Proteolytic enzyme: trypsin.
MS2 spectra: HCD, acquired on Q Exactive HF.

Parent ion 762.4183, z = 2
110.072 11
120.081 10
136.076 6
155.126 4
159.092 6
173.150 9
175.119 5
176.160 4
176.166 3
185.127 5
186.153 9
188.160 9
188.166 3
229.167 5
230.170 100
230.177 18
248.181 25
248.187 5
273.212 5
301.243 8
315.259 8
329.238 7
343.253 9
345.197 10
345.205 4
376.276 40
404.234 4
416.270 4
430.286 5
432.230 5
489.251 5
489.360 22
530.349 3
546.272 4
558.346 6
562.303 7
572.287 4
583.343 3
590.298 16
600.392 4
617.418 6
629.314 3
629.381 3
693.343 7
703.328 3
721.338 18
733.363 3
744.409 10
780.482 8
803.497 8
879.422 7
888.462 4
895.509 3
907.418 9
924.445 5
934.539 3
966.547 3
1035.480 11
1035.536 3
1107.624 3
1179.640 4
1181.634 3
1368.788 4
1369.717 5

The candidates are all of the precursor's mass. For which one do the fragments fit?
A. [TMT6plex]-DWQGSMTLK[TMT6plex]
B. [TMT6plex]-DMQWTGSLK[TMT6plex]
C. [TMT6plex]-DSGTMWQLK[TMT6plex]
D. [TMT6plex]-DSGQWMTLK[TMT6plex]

C, which is [TMT6plex]-DSGTMWQLK[TMT6plex]. The b and y ion matches total 5 for A, 5 for B, 13 for C and 7 for D.

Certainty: 99%
Peak identities:
- y1, 376.276
- y2, 489.360
- y3, 617.418
- y4, 803.497
- y5, 934.539
- y8, 1179.640
- b1, 345.197
- b2, 432.230
- b3, 489.251
- b4, 590.298
- b5, 721.338
- b6, 907.418
- b7, 1035.480
- y3-NH3, 600.392
- b4-H2O, 572.287
- b5-H2O, 703.328
- a2, 404.234
- a4, 562.303
- a5, 693.343
- a6, 879.422
- immonium W, 159.092
- cleaved tag, 230.170